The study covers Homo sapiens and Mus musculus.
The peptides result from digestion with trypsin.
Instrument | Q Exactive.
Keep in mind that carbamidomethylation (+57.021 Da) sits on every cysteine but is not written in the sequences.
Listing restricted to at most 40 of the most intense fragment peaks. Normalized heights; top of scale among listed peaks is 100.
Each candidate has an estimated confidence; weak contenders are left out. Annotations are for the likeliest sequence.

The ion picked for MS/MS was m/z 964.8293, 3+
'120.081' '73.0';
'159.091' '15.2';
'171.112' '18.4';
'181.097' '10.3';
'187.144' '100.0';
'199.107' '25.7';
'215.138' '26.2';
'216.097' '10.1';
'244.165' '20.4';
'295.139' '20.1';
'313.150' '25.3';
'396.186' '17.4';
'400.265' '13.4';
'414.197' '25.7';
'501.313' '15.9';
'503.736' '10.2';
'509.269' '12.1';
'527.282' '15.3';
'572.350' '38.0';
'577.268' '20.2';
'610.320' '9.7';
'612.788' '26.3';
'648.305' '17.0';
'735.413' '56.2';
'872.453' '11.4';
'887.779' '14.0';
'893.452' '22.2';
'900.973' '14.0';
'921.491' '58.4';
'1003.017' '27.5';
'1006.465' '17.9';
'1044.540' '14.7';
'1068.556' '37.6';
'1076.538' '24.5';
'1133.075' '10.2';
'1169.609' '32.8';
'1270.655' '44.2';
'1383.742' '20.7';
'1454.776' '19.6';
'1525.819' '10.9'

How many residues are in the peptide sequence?
26 residues in total.

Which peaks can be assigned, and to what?
120.081 = F immonium, 159.091 = W immonium, 171.112 = int. PT-CO, 181.097 = int. PT-H2O, 187.144 = a2, 199.107 = int. PT, 215.138 = b2, 216.097 = int. TN, 244.165 = y2, 295.139 = int. PTN-H2O, 313.150 = int. PTN, 400.265 = y3, 414.197 = int. PTNT, 501.313 = y4, 509.269 = b5-H2O, 527.282 = b5, 572.350 = y5, 610.320 = b6-H2O, 735.413 = y6, 893.452 = y24^3, 900.973 = y16^2, 921.491 = y7, 1003.017 = y18^2, 1044.540 = y19-CH4SO^2, 1068.556 = y8, 1076.538 = y19^2, 1133.075 = y20^2, 1169.609 = y9, 1270.655 = y10, 1383.742 = y11, 1454.776 = y12, 1525.819 = y13

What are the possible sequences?
TLPTNTLM(+15.99)GFGAFAALTTFWYATRPK, 99%